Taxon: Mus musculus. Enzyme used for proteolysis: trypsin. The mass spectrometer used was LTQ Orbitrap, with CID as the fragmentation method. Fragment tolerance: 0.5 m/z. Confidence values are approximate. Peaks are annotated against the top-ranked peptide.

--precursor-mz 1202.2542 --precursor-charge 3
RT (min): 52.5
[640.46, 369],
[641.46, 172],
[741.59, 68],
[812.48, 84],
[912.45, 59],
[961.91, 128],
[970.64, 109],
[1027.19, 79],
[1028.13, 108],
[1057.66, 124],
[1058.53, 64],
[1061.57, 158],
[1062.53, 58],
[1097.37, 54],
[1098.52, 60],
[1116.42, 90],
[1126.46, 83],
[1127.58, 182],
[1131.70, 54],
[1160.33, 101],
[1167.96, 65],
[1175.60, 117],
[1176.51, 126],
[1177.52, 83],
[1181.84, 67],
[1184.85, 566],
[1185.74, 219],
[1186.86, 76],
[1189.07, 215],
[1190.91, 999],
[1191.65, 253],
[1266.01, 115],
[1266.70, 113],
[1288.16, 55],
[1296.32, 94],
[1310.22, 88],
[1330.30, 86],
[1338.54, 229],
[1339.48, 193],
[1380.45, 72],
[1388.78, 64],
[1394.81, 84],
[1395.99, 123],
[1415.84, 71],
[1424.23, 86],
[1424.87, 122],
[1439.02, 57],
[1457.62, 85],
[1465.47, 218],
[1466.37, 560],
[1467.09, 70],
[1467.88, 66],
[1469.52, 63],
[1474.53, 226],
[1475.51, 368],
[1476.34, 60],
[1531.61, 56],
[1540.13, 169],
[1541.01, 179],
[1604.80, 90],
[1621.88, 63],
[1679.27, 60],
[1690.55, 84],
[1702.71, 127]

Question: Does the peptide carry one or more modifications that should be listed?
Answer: Modifications to report: none.

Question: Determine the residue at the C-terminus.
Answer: Residue: arginine (R).

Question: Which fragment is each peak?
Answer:
640.46 y6+
741.59 y7+
812.48 y8+
970.64 y10+
1057.66 y11+
1394.81 y14+
1621.88 y16+
961.91 y19++
1061.57 y21++
1126.46 y22++
1175.60 y23++
1288.16 y25++
1338.54 y26++
1395.99 y27++
1540.13 y31++
1690.55 y34++
1127.58 y34+++
912.45 b10-H2O+
1465.47 b15-H2O+
641.46 y6+ isotope
1058.53 y11+ isotope

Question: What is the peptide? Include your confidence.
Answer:
- QPTAEGSGSDTHSVESLTAQNLSLHSGTATPPLTGR	99%

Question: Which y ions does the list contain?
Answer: y6, y7, y8, y10, y11, y14, y16, y19, y21, y22, y23, y25, y26, y27, y31 and y34.

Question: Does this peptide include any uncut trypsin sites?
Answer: No site was missed.